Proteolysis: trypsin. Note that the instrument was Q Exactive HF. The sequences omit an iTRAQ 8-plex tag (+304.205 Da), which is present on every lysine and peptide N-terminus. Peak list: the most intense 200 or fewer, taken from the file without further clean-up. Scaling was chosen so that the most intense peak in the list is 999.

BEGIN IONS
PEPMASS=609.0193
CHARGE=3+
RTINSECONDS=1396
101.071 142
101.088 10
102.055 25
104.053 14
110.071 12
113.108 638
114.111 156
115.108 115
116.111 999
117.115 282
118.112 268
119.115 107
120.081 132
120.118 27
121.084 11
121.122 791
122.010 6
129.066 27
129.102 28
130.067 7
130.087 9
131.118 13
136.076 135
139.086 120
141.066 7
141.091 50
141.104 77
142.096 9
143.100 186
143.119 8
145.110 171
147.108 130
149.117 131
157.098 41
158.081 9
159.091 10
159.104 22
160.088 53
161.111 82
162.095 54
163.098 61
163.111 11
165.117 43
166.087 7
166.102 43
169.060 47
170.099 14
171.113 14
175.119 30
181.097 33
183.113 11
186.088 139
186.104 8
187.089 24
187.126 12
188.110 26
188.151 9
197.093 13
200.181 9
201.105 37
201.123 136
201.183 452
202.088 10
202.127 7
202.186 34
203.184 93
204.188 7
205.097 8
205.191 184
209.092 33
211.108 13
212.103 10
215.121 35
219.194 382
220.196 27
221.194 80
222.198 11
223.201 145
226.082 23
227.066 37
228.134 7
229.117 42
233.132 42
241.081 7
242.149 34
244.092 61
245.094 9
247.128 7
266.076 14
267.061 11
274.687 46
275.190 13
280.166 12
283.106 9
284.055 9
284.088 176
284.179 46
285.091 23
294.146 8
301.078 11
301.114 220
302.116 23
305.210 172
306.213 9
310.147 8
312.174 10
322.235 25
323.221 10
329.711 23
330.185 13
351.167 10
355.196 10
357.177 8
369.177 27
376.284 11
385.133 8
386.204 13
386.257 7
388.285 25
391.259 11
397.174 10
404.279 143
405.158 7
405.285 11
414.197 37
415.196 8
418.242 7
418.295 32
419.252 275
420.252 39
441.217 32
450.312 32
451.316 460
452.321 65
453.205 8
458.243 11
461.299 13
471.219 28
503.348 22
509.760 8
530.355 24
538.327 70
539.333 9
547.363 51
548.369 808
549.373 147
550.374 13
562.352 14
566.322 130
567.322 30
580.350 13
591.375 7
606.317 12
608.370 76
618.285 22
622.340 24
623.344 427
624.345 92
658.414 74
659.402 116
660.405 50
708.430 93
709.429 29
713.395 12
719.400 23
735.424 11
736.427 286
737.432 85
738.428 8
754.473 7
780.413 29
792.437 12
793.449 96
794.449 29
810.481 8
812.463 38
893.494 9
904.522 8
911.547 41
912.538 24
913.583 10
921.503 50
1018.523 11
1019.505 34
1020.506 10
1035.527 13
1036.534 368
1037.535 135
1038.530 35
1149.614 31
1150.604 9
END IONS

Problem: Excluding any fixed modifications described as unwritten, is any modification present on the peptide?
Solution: No reportable modification.

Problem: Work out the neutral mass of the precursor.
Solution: 1824.036 Da [(m/z − 1.00728) × 3].

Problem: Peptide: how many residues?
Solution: 11 residues in total.

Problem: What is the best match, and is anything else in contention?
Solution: NFGIGQDIQPK (prob. 0.99)

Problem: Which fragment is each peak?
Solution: {"101.071": "immonium Q", "113.108": "tag reporter", "114.111": "tag reporter", "115.108": "tag reporter", "116.111": "tag reporter", "117.115": "tag reporter", "118.112": "tag reporter", "119.115": "tag reporter", "120.118": "tag reporter", "121.122": "tag reporter", "228.134": "int GIG", "274.687": "y2²⁺", "275.190": "y2²⁺ isotope", "301.114": "int GQD", "302.116": "int GQD isotope", "305.210": "cleaved tag", "306.213": "cleaved tag isotope", "357.177": "int QDI", "391.259": "a1", "414.197": "int IGQD", "419.252": "b1", "420.252": "b1 isotope", "451.316": "y1", "452.321": "y1 isotope", "530.355": "y2-H2O", "538.327": "a2", "539.333": "a2 isotope", "548.369": "y2", "549.373": "y2 isotope", "550.374": "y2 2nd isotope", "566.322": "b2", "567.322": "b2 isotope", "606.317": "b3-NH3", "623.344": "b3", "624.345": "b3 isotope", "658.414": "y3-H2O", "659.402": "y3-NH3", "660.405": "y3-NH3 isotope", "708.430": "a4", "709.429": "a4 isotope", "719.400": "b4-NH3", "736.427": "b4", "737.432": "b4 isotope", "793.449": "b5", "794.449": "b5 isotope", "921.503": "b6", "1018.523": "b7-H2O", "1019.505": "b7-NH3", "1020.506": "b7-NH3 isotope", "1036.534": "b7", "1037.535": "b7 isotope", "1038.530": "b7 2nd isotope", "1149.614": "b8"}

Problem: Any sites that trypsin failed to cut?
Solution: It has none.

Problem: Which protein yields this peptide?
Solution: 60S ribosomal protein L7a (A0A3Q1GT63), residues 38 to 48.